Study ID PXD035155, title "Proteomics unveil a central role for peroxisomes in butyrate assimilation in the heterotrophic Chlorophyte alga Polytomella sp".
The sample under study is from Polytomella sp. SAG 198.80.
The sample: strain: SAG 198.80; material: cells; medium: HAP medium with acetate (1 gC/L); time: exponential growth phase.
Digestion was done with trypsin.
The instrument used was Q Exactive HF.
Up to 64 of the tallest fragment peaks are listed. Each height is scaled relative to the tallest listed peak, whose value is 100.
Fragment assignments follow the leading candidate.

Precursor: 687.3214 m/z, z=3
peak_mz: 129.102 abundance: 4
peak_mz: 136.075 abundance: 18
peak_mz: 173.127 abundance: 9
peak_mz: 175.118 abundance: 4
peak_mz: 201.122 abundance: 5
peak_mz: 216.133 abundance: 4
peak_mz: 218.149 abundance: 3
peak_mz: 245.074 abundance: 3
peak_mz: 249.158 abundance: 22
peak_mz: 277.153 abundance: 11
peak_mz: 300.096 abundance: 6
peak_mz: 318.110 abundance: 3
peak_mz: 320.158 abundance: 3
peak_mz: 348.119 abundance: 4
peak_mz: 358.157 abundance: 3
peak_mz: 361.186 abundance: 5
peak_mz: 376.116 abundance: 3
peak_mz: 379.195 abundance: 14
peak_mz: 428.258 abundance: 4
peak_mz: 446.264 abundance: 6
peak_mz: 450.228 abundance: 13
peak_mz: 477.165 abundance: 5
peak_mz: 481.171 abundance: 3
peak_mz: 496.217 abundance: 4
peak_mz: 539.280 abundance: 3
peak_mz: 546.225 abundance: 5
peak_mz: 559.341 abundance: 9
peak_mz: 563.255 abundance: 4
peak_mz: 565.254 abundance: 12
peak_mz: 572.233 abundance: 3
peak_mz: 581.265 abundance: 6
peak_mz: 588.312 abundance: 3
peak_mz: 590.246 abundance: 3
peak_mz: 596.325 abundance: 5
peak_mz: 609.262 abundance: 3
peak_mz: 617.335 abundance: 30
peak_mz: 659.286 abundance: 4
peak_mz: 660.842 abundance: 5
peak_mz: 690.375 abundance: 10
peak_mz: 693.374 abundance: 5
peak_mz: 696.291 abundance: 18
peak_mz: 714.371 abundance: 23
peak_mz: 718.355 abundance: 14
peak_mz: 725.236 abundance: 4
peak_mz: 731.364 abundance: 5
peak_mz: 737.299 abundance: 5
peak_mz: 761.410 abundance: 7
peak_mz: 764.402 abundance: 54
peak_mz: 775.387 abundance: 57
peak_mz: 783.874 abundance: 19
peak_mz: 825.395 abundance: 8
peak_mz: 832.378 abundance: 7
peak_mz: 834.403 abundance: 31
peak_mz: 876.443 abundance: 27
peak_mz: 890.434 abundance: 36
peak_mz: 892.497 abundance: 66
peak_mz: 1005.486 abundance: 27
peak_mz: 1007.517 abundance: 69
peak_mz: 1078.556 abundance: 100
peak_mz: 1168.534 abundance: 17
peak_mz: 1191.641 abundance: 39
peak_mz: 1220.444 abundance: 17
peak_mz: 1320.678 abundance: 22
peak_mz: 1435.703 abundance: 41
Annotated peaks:
mz,ion
218.15,y2
559.34,y5
690.38,y6
761.41,y7
876.44,y8
1005.49,y9
1168.53,y10
216.13,b2
379.20,b3
581.27,b4
696.29,b5
129.10,y1-H2O
201.12,y2-NH3
832.38,y14-H2O²⁺
361.19,b3-H2O
563.26,b4-H2O
136.08,Imm-Y
Candidates:
1. SKYW[Oxidation]DPVYEDAMDLIAK (probable)
Formula: C94H138N20O30S
Intensity explained: 19%
Bonds covered: 11 of 16
Measured neutral mass: 2058.942 Da